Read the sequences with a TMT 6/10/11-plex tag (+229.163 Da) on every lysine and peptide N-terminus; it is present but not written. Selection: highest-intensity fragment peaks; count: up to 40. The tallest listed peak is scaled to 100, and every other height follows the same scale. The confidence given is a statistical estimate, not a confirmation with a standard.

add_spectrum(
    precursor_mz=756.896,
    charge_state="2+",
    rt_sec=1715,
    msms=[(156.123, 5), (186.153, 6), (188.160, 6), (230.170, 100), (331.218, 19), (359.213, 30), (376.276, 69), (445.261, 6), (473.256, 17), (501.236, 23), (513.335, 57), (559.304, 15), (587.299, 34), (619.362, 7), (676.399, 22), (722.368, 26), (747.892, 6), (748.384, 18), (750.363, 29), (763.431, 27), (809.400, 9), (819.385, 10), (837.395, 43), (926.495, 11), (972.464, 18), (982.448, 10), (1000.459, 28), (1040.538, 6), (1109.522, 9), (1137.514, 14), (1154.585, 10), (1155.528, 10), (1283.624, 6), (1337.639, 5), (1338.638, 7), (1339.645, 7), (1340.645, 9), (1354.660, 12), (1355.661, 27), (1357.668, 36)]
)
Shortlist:
  ENNYSYHK (99%)
Modified residues: only the fixed ones
Molecular formula: C62[13C]8H103N15[15N]2O20
Monoisotopic mass: 1511.7774 Da
Backbone bonds with an ion: 7 of 7
Protein: Sodium/potassium-transporting ATPase subunit beta-2 (nrv2, Q24048)
Protein positions: 178-185
Species: Drosophila melanogaster
Precursor neutral mass: 1511.777 Da
Order taken from the database: none
Peak labels: 230.170: intact tag, 376.276: y1, 513.335: y2, 837.395: b5, 587.299: b3, 359.213: b1, 750.363: b4, 1000.459: b6, 763.431: y4, 722.368: a4, 676.399: y3, 331.218: a1, 748.384: parent-NH3++, 972.464: a6, 473.256: b2, 559.304: a3, 1137.514: b7, 926.495: y5, 982.448: b6-H2O, 819.385: b5-H2O, 1154.585: y7, 809.400: a5, 1109.522: a7, 747.892: parent-H2O++, 1040.538: y6, 445.261: a2

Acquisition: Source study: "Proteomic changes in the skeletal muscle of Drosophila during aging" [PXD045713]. The sample was taken from Drosophila melanogaster. Sample details: run type: fraction series; strain: w1118; material: thorax (skeletal muscle), male; mixed conditions: age 1 week and 8 weeks; fraction: 12. Peptides were produced with trypsin as the protease. The instrument was Orbitrap Fusion, and the fragmentation method was HCD.